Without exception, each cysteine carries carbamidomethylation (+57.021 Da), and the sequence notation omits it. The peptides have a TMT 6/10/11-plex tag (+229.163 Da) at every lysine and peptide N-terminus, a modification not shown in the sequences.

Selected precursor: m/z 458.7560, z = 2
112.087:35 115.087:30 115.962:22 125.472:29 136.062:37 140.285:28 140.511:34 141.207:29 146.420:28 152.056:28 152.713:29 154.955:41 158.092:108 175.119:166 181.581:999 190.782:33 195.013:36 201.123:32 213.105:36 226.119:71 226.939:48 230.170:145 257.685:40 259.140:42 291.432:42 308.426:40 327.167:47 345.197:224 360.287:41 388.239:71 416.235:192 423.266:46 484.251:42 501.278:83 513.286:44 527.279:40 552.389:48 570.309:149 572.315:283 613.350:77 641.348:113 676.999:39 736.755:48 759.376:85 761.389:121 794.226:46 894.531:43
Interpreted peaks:
y1 +R 175.119
y5 501.278
y6 +A 572.315
b1 +D 345.197
b2 +A 416.235
b3 +P 513.286
b4 +G 570.309
b5 +A 641.348
y1-NH3 158.092
y2-NH3 259.140
y5-NH3 484.251
a2 388.239
a5 613.350
int. APG 226.119
int. PGAT 327.167
R-NH3 immonium 112.087
whole tag 230.170
Putative IDs:
1. DAPGATR | almost certain, 99%
PTMs: only the fixed ones
Chemical formula: C35[13C]4H66N11[15N]O13
Calculated mass: 915.4977 Da
Precursor mass error: -0.3 ppm
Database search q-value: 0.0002
Protein match: transketolase (PF3D7_0610800, C6KSV3)
Residues: 355-361
Measured neutral mass: 915.497 Da

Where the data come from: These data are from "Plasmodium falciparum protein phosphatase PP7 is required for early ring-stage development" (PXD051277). Sample source (organism): Plasmodium falciparum 3D7. Conditions of this sample: strain: 3D7 DiCre PP7-HA:loxP; material: schizonts (saponin-lysed parasite pellet); medium: RPMI 1640 with Albumax II in human erythrocytes; extract: SMOAC phosphopeptide enrichment, basic reversed-phase fractionation; tmt channels: vehicle (DMSO) vs rapamycin-induced PP7 disruption, 5 each; fraction: fraction 4. Protease used: trypsin. Recorded with HCD fragmentation (instrument: Orbitrap Eclipse).